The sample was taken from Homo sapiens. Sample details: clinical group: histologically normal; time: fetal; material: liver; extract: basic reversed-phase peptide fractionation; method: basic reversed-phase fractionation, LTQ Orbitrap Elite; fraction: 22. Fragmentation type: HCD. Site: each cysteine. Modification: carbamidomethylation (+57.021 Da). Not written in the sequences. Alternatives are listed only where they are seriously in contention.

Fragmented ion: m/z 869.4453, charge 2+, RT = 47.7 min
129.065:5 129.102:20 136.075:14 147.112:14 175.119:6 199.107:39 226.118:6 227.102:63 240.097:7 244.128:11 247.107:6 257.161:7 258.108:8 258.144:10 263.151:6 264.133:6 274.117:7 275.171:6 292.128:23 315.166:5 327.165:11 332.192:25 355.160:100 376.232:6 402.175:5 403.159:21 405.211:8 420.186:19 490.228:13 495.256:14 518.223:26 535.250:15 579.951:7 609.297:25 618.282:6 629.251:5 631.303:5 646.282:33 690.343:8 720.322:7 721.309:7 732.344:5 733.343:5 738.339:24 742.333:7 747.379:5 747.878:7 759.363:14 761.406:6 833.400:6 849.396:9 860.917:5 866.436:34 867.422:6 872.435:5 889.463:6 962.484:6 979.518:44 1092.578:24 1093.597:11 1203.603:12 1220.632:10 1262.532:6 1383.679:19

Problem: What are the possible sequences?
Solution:
#1 PEQYQILKENYGQK (99%)

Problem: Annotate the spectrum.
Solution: y1-H2O at 129.102 | immonium Y at 136.075 | y1 at 147.112 | a2 at 199.107 | b2 at 227.102 | int. EQ-H2O at 240.097 | y2-H2O at 257.161 | int. EQ at 258.108 | y2-NH3 at 258.144 | int. QY-CO at 264.133 | y2 at 275.171 | int. QY at 292.128 | y3-NH3 at 315.166 | a3 at 327.165 | y3 at 332.192 | b3 at 355.160 | int. YQI at 405.211 | int. QYQ at 420.186 | a4 at 490.228 | y4 at 495.256 | b4 at 518.223 | int. KENY at 535.250 | y5 at 609.297 | a5 at 618.282 | b5-NH3 at 629.251 | b5 at 646.282 | y6-H2O at 720.322 | y6-NH3 at 721.309 | y6 at 738.339 | b6-NH3 at 742.333 | y12-NH3²⁺ at 747.878 | b6 at 759.363 | y7 at 866.436 | y8-NH3 at 962.484 | y8 at 979.518

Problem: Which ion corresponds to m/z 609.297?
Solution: m/z 609.297 is due to y5, that is, the last 5 residues (NYGQK), charge 1+.

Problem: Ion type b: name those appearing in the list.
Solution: b2, b3, b4, b5 and b6.

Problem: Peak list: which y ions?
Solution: y1, y2, y3, y4, y5, y6, y7 and y8.